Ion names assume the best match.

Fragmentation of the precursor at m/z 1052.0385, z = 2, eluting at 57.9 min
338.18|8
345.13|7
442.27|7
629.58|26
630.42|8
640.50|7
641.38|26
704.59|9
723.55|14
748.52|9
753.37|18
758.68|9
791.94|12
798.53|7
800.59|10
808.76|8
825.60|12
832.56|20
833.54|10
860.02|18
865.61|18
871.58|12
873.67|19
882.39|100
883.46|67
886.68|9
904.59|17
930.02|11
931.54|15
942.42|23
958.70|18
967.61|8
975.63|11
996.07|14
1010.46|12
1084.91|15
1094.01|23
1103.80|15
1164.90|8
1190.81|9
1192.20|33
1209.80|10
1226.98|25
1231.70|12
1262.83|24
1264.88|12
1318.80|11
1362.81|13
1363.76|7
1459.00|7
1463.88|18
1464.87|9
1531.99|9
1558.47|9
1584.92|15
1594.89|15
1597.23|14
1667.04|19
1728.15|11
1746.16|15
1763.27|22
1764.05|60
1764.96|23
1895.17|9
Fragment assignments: y8 at 832.56, y11 +EAA at 1103.80, y12 +S at 1190.81, y14 +TA at 1362.81, y15 +T at 1463.88, y16 +M at 1594.89, y18^2 +PA at 882.39, y19^2 +V at 931.54, b7 at 640.50, b17 at 1584.92, b8-H2O or y15-H2O^2 at 723.55, y14+i at 1363.76, y15+i at 1464.87
Possible identities:
* LGAVPAMTTASEAAGKQGVESK: 0.90
Elemental formula: C88H151N25O32S; Mass error: -2.5 ppm; Matched intensity: 24%; Protein match: Cobalt-precorrin 5A hydrolase (cbiG, A0A8T5CAB2); Protein's organism: Haloferax volcanii; Precursor neutral mass: 2102.062 Da; Residues whose order the peaks leave open: L1-A3, P5-A6, T9-A10, E12-A14, G15-Q17, G18-K22

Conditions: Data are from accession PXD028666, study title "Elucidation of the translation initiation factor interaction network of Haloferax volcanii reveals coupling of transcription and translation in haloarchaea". The analysed material came from Haloferax volcanii. The study maps the protein-protein interaction network of archaeal translation initiation factors and RNA polymerase subunits in Haloferax volcanii. N-terminally His6-tagged baits were overproduced in deletion or wild-type strains, affinity isolated under high salt, and co-isolated proteins identified by LC-MS/MS, with DHFR-overproducing and empty-vector strains as negative controls, in three biological replicates. Sample details: material: cytoplasmic extract, nickel affinity eluate; extract: His6-tag co-affinity isolation, tryptic digest. The digesting enzyme was trypsin. Tandem mass spectra were obtained on LTQ Orbitrap Velos by means of CID fragmentation. Fragments were measured at unit resolution, so match them within 0.5 m/z.